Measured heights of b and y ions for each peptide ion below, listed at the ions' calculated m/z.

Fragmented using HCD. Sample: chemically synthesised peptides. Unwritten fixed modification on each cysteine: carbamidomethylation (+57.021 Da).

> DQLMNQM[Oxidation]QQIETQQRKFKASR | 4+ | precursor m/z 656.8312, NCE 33
175.119 Th / 29 = y1
244.093 Th / 100 = b2
262.151 Th / 3 = y2
357.177 Th / 25 = b3
574.836 Th / 5 = y9++
608.352 Th / 4 = y5
625.360 Th / 27 = y10++
632.335 Th / 6 = y15+++
675.022 Th / 9 = y16+++
689.881 Th / 54 = y11++
713.036 Th / 17 = y17+++
746.423 Th / 55 = y12++
756.716 Th / 12 = y18+++
794.411 Th / 6 = y19+++
810.452 Th / 36 = y13++
874.482 Th / 32 = y14++
947.999 Th / 13 = y15++
1069.050 Th / 4 = y17++

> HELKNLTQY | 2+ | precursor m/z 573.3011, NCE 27
182.081 Th / 33 = y1
267.109 Th / 100 = b2
310.140 Th / 49 = y2
368.211 Th / 5 = b6++
380.193 Th / 24 = b3
411.187 Th / 22 = y3
418.735 Th / 23 = b7++
482.764 Th / 97 = b8++
508.288 Th / 9 = b4
524.271 Th / 4 = y4
622.331 Th / 13 = b5
638.314 Th / 4 = y5
735.415 Th / 58 = b6
766.409 Th / 14 = y6
836.462 Th / 59 = b7
879.493 Th / 73 = y7
964.521 Th / 15 = b8
1008.536 Th / 49 = y8

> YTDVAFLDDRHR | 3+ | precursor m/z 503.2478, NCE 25
175.119 Th / 3 = y1
234.643 Th / 2 = y3++
265.118 Th / 12 = b2
292.157 Th / 6 = y4++
380.145 Th / 5 = b3
406.212 Th / 1 = y6++
468.279 Th / 3 = y3
479.746 Th / 8 = y7++
515.265 Th / 25 = y8++
564.799 Th / 17 = y9++
583.306 Th / 1 = y4
622.313 Th / 100 = y10++
672.836 Th / 53 = y11++

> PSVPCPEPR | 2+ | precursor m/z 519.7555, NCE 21
185.092 Th / 12 = b2
272.172 Th / 11 = y2
284.160 Th / 36 = b3
378.179 Th / 20 = y6++
427.713 Th / 11 = y7++
498.267 Th / 4 = y4
541.244 Th / 2 = b5
658.298 Th / 2 = y5
755.350 Th / 100 = y6
767.339 Th / 7 = b7
854.419 Th / 6 = y7
941.451 Th / 5 = y8